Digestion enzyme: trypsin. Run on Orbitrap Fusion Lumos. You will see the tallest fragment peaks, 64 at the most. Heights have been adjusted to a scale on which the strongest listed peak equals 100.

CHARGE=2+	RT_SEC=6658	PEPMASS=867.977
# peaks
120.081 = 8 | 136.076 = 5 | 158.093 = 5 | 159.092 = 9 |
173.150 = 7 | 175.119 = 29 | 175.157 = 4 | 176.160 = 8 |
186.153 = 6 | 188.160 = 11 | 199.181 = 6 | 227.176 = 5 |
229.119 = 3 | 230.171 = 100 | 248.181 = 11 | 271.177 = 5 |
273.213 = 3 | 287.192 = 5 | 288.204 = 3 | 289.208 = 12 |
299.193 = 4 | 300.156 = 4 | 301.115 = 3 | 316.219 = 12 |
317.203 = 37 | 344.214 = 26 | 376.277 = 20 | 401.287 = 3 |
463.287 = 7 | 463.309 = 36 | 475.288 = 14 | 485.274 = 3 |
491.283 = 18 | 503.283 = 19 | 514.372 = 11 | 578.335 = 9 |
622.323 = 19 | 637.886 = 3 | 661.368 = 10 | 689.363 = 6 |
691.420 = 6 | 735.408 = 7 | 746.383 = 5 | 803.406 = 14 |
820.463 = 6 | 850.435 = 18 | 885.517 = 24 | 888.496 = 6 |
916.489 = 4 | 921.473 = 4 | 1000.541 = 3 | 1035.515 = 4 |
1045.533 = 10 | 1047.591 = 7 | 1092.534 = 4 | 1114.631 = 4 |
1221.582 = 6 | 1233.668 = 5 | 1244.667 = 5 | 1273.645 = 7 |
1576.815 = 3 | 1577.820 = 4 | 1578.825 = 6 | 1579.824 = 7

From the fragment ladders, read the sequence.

Neutral precursor mass: 1733.939 Da, from m/z 867.977 at charge 2+.

y series, read from the C-terminus, beginning at water plus a proton (19.018):
y1 175.119: +156.101 = R
y2 288.204: +113.085 = L/I
y3 401.287: +113.083 = L/I
y4 514.372: +113.085 = L/I
y(n) 885.517: +371.145 = an unassigned stretch
y(n) 1000.541: +115.024 = D
y(n) 1244.667: +244.126 = a gap consistent with F + P, or L/I + M
Subtracting the last y ion from MH+: 490.28 = a gap consistent with F + N, after taking off the terminal +229.16

The b series goes from the N-terminus, and its starting value is a proton (1.007):
b1 344.214: +343.207 = N with the terminal +229.16
b2 491.283: +147.069 = F
b3 622.323: +131.040 = M
b4 735.408: +113.085 = L/I
b5 850.435: +115.027 = D
b6 921.473: +71.038 = A
b7 1035.515: +114.042 = N
b8 1092.534: +57.019 = G
b9 1221.582: +129.048 = E

Peptide: (+229.16)-NFMLDANGELLIR | calculated mass: 1733.934 Da. The mass differences alone cannot distinguish L from I.

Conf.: 99%
Ion assignments: 120.081: imm. F, 158.093: y1-NH3, 175.119: y1, 230.171: intact tag, 271.177: y2-NH3, 288.204: y2, 300.156: int. LDA, 301.115: int. DAN, 316.219: a1, 344.214: b1, 401.287: y3, 463.287: a2, 491.283: b2, 514.372: y4, 622.323: b3, 735.408: b4, 850.435: b5, 885.517: y8, 921.473: b6, 1000.541: y9, 1035.515: b7, 1092.534: b8, 1221.582: b9, 1244.667: y11
Likely interfering peptide: (+229.16)-SWWGGLEIDSK(+229.16), charge 2, m/z 868.48; its peaks: 376.277: y1, 463.309: y2, 503.283: b2, 578.335: y3, 689.363: b3, 691.420: y4, 746.383: b4, 803.406: b5, 820.463: y5, 916.489: b6, 1045.533: b7, 1047.591: y8, 1233.668: y9, 1273.645: b9